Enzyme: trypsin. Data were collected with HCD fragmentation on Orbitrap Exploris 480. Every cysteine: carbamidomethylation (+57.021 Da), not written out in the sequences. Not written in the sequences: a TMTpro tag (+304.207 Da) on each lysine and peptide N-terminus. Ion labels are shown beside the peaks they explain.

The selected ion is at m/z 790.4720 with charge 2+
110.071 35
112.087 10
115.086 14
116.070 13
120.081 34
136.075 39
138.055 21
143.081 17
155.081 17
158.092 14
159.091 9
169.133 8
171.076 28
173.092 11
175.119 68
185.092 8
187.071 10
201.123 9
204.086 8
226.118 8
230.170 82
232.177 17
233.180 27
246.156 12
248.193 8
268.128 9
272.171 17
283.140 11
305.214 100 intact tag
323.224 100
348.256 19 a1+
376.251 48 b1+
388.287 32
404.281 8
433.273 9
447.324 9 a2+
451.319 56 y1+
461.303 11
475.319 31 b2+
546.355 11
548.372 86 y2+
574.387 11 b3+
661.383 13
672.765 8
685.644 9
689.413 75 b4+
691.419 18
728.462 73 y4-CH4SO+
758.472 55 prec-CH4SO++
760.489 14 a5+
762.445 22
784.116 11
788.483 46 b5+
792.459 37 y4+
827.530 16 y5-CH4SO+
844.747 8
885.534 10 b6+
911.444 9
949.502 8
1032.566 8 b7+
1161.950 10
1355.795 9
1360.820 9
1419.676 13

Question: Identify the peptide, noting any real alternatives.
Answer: AVVDVPM[Oxidation]PK
Posterior probability: 99%

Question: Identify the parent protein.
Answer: Cell migration-inducing and hyaluronan-binding protein (CEMIP, Q8WUJ3), residues 1189 to 1197.